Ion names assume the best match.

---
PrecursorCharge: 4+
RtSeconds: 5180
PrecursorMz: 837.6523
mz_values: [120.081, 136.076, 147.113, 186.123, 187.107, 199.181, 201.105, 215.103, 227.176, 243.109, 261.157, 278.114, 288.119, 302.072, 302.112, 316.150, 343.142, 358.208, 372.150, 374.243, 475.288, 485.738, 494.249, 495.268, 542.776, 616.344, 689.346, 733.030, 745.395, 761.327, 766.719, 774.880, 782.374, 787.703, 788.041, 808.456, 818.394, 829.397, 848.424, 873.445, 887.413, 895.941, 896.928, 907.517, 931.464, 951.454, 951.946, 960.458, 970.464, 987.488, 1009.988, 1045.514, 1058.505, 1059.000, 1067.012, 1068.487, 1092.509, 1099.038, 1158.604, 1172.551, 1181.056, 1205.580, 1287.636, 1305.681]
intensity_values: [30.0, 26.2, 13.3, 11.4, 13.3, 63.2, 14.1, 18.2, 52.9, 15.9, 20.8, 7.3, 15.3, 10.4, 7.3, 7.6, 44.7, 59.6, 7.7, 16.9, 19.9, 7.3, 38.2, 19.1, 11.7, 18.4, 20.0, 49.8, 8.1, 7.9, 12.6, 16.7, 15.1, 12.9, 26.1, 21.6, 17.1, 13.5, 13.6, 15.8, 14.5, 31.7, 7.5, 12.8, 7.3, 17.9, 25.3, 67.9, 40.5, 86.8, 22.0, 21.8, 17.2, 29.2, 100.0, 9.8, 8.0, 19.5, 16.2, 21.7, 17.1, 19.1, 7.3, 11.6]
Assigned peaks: 147.113 y1+ +K, 261.157 y2+ +N, 358.208 y3+ +P, 495.268 y4+ +H, 689.346 y6+ +GH, 818.394 y7+ +E, 931.464 y8+ +L, 1045.514 y9+ +N, 1158.604 y10+ +L, 1305.681 y11+ +F, 774.880 y13++ +NE, 895.941 y15++ +NQ, 960.458 y16++ +E, 1009.988 y17++ +V, 1067.012 y18++ +N, 1181.056 y20++ +PM, 787.703 y20+++, 227.176 b2+ +LL, 374.243 b3+ +F, 616.344 b5+ +NQ, 745.395 b6+ +E, 873.445 b7+ +Q, 987.488 b8+ +N, 887.413 y15-NH3++, 951.454 y16-H2O++, 951.946 y16-NH3++, 1058.505 y18-NH3++, 1172.551 y20-NH3++, 970.464 b8-NH3+, 199.181 a2+, 243.109 internal NQ, 343.142 internal NPM, 372.150 internal NQE, 120.081 imm F, 788.041 y20+++ isotope, 1059.000 y18-NH3++ isotope
Sequences that fit:
1. LLFNQEQNPMNVENQNEFLNLEGHHPNK [0.99]
PTMs: none
Calculated monoisotopic mass: 3346.5789 Da
Explained intensity: 71%
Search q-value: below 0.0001
From protein: Transcription factor MYC/MYB N-terminal domain-containing protein (At5g53900, A0A5S9YG37)
Residues: 301-328
Species: Arabidopsis thaliana
Residues the ladder does not order: N4-Q5, P9-M10, N14-Q15, N16-E17, G23-H24

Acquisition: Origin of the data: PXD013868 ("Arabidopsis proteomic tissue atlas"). Taxon: Arabidopsis thaliana. Sample conditions: strain: Columbia-0; genotype: wild type. The enzyme used for digestion was trypsin. Instrument and fragmentation method: Q Exactive HF, HCD.